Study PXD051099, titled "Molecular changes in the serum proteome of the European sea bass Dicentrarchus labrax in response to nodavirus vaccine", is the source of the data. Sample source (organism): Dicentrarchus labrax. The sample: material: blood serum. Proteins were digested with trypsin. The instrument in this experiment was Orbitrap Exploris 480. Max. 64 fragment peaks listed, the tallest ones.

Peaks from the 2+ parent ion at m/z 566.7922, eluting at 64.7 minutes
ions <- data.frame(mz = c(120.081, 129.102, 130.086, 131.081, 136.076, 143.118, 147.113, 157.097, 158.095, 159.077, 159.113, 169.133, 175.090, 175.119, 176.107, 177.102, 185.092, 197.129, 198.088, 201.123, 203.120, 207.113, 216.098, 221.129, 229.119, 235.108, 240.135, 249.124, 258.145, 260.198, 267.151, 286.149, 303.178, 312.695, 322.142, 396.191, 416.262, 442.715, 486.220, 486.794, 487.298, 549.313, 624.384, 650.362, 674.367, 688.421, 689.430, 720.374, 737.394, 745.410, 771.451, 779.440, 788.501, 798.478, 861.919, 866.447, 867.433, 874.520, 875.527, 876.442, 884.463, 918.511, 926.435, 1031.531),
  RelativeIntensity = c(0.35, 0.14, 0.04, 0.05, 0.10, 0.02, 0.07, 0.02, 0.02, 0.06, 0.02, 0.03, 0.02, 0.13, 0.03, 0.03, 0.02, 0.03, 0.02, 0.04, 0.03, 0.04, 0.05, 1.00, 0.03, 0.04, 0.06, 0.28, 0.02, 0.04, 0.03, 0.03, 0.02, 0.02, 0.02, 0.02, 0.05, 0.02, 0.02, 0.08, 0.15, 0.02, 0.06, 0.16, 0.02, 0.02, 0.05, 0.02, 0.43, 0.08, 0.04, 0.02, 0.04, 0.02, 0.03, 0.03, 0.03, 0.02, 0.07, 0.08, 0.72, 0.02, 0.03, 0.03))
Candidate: TFFSYALQR
Confidence: high
Mods: none | Formula: C54H77N13O14 | Calculated mass: 1131.5713 Da | Backbone bonds with an ion: 8 of 8 | Species: Dicentrarchus labrax | Measured neutral mass: 1131.570 Da | Order not shown by the fragments: none
Peak annotations:
120.081 imm. F
136.076 imm. Y
158.095 y1-NH3
175.119 y1
207.113 internal-FS-CO
221.129 a2
235.108 internal-FS
249.124 b2
286.149 y2-NH3
303.178 y2
322.142 internal-SYA
396.191 b3
416.262 y3
487.298 y4
650.362 y5
720.374 y6-NH3
737.394 y6
866.447 y7-H2O
867.433 y7-NH3
884.463 y7
1031.531 y8